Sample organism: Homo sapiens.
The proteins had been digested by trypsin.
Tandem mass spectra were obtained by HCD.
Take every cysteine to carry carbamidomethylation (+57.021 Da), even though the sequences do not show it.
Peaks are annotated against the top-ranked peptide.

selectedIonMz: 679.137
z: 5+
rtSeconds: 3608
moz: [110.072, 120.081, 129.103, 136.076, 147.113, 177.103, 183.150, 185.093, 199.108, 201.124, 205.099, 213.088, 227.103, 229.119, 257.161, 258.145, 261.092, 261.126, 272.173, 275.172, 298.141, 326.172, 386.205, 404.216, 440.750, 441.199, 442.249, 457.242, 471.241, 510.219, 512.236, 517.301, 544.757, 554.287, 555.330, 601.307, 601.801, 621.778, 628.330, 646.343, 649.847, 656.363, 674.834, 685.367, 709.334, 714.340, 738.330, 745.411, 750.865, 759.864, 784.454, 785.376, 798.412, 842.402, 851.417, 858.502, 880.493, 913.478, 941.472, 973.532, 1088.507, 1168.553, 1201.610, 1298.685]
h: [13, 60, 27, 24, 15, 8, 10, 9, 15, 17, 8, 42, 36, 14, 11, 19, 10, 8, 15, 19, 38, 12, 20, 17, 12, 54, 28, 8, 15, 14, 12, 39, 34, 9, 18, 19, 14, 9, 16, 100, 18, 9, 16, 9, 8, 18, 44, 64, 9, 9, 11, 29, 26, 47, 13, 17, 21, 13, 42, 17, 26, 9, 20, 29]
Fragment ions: 147.113 [y1] | 275.172 [y2] | 404.216 [y3] | 517.301 [y4] | 646.343 [y5] | 745.411 [y6] | 858.502 [y7] | 973.532 [y8] | 1298.685 [y11] | 649.847 [y11++] | 685.367 [y12++] | 798.412 [y14++] | 714.340 [b6] | 785.376 [b7] | 842.402 [b8] | 941.472 [b9] | 471.241 [b9++] | 1088.507 [b10] | 544.757 [b10++] | 674.834 [b12++] | 129.103 [y1-H2O] | 257.161 [y2-H2O] | 258.145 [y2-NH3] | 386.205 [y3-H2O] | 628.330 [y5-H2O] | 759.864 [b14-H2O++] | 913.478 [a9] | 185.093 [PD-CO internal] | 199.108 [EP-CO internal] | 201.124 [DL-CO internal] | 213.088 [PD internal] | 227.103 [EP internal] | 229.119 [DL internal] | 261.092 [ME internal] | 261.126 [M[Oxidation]I internal] | 298.141 [PEA internal] | 326.172 [PDL internal] | 441.199 [PDLD internal] | 510.219 [PEAPD internal] | 554.287 [PDLDL internal] | 120.081 [imm(F)]
Best candidate: AERDELAGVM[Oxidation]IFSTMEPEAPDLDLVEIEQK
Confidence: secure, 99%
Molecular formula: C146H235N35O53S2 | Explained intensity: 75% | Organism: Homo sapiens | Neutral mass: 3390.649 Da | Residues whose order the peaks leave open: A1-L6, I11-F12, S13-E16, P17-E18, P20-L22